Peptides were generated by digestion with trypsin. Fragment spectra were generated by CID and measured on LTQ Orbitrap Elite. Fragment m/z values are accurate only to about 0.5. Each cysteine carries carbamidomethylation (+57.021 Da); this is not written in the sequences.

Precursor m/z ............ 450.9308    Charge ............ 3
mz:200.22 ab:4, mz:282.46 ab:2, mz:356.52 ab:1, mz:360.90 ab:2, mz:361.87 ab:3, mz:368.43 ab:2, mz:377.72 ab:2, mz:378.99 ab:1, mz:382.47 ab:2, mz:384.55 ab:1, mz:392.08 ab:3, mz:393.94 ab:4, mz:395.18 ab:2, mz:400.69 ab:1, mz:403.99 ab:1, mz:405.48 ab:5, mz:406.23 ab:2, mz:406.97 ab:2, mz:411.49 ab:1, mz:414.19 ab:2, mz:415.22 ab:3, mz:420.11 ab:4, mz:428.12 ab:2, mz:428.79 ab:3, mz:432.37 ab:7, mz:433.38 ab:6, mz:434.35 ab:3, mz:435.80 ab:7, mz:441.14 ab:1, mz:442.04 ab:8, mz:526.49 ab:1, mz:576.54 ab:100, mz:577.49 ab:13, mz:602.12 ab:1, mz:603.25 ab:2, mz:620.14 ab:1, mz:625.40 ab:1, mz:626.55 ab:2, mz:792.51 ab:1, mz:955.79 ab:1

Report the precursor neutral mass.
M = (m/z − 1.00728) × 3 = 1349.771 Da.

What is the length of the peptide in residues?
Peptide length = 12 residues.

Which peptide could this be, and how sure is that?
AKPVYGAKEFLK - 0.99

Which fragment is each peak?
b2 (200.22); y10²⁺ (576.54); y7 (792.51)